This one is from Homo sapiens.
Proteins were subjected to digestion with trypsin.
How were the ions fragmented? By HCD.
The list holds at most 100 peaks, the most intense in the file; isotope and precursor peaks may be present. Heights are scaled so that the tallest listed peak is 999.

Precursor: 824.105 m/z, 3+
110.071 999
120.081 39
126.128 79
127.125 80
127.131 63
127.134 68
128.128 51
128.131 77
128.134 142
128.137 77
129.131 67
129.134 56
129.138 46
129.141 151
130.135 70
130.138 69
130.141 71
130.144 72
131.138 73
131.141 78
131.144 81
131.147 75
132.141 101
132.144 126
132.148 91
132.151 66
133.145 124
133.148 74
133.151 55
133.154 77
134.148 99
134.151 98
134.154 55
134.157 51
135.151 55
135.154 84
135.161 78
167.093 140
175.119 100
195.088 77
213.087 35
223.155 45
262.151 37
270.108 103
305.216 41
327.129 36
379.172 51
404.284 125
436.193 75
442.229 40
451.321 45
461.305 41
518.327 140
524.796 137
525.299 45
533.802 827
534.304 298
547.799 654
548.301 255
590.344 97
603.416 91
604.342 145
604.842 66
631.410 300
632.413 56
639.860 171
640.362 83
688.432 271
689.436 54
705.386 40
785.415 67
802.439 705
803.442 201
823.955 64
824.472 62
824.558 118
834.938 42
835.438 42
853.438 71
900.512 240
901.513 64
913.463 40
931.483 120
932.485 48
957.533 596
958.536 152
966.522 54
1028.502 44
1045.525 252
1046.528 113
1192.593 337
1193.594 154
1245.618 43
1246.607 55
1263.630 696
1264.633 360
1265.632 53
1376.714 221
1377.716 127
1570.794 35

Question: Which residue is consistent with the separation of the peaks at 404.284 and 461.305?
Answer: It works out to 57.021, which fits glycine (G) (residue mass 57.021).

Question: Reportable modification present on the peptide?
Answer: Yes, specifically a TMTpro tag on the N-terminus.

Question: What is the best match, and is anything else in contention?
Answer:
1) [TMTpro]-VGGIGPDGHIAFNEPGSSLVSR [confident]

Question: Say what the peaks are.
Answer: imm. H = 110.07 | imm. F = 120.08 | reporter ion = 126.13 | reporter ion = 127.13 | reporter ion = 127.13 | reporter ion = 127.13 | reporter ion = 128.13 | reporter ion = 128.13 | reporter ion = 128.13 | reporter ion = 128.14 | reporter ion = 129.13 | reporter ion = 129.13 | reporter ion = 129.14 | reporter ion = 129.14 | reporter ion = 130.14 | reporter ion = 130.14 | reporter ion = 130.14 | reporter ion = 130.14 | reporter ion = 131.14 | reporter ion = 131.14 | reporter ion = 131.14 | reporter ion = 131.15 | reporter ion = 132.14 | reporter ion = 132.14 | reporter ion = 132.15 | reporter ion = 132.15 | reporter ion = 133.15 | reporter ion = 133.15 | reporter ion = 133.15 | reporter ion = 133.15 | reporter ion = 134.15 | reporter ion = 134.15 | reporter ion = 134.15 | reporter ion = 134.16 | reporter ion = 135.15 | reporter ion = 135.15 | reporter ion = 135.16 | int GH-CO = 167.09 | y1 = 175.12 | int GH = 195.09 | int PD = 213.09 | y2 = 262.15 | int GPD = 270.11 | whole tag = 305.22 | int GPDG = 327.13 | b1 = 404.28 | int PGSSL = 442.23 | b2 = 461.31 | b3 = 518.33 | b9 2+ = 547.80 | b9 2+ M+1 = 548.30 | a4 = 603.42 | b10 2+ = 604.34 | b10 2+ M+1 = 604.84 | b4 = 631.41 | b4 M+1 = 632.41 | b11 2+ = 639.86 | b11 2+ M+1 = 640.36 | b5 = 688.43 | b5 M+1 = 689.44 | y7 = 705.39 | y8-NH3 = 785.42 | y8 = 802.44 | y8 M+1 = 803.44 | b14 2+ = 834.94 | b14 2+ M+1 = 835.44 | b7 = 900.51 | b7 M+1 = 901.51 | y9 = 931.48 | y9 M+1 = 932.49 | b8 = 957.53 | b8 M+1 = 958.54 | y10-NH3 = 1028.50 | y10 = 1045.53 | y10 M+1 = 1046.53 | y11 = 1192.59 | y11 M+1 = 1193.59 | y12-H2O = 1245.62 | y12-NH3 = 1246.61 | y12 = 1263.63 | y12 M+1 = 1264.63 | y12 M+2 = 1265.63 | y13 = 1376.71 | y13 M+1 = 1377.72 | y15 = 1570.79